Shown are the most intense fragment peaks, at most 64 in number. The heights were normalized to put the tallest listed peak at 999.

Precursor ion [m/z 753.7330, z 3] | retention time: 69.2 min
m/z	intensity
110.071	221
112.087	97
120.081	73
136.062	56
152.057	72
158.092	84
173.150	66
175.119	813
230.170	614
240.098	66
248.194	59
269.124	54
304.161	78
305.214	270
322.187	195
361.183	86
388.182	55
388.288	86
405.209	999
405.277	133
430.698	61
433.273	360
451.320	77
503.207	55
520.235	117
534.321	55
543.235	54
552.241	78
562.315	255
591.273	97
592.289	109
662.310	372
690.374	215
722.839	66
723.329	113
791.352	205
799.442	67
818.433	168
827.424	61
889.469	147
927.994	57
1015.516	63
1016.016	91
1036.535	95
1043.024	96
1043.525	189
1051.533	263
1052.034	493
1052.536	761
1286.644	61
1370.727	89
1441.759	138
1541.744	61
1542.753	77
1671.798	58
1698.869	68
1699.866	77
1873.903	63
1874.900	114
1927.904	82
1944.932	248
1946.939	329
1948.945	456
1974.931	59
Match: (+304.21)-QEQQAFK(+304.21)EAADTER 0.99
Mods: a TMTpro tag on the N-terminus and a TMTpro tag on K7; Molecular formula: C84[13C]14H157N23[15N]4O33; Monoisotopic mass: 2258.1788 Da; Precursor error: -0.7 ppm; Backbone bonds with an ion: 13 of 13; Observed mass: 2258.177 Da; Order not shown by the fragments: none
Fragment assignments: y(1) at 175.119, y(2) at 304.161, y(3) at 405.209, y(4) at 520.235, y(5) at 591.273, y(6) at 662.310, y(7) at 791.352, y(9) at 1370.727, y(10) at 1441.759, b(1) at 433.273, b(2) at 562.315, b(3) at 690.374, b(4) at 818.433, b(5) at 889.469, b(6) at 1036.535, b(8)²⁺ at 799.442, b(11)²⁺ at 927.994, y(1)-NH3 at 158.092, y(3)-NH3 at 388.182, y(4)-NH3 at 503.207, a(1) at 405.277, a(2) at 534.321, R-NH3 immonium at 112.087, F immonium at 120.081, tag ion at 305.214

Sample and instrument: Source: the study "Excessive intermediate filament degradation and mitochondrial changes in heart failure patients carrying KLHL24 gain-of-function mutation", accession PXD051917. The biological material was derived from Homo sapiens. The peptides come from proteins digested with trypsin. MS2 spectra: HCD, acquired on Orbitrap Exploris 480.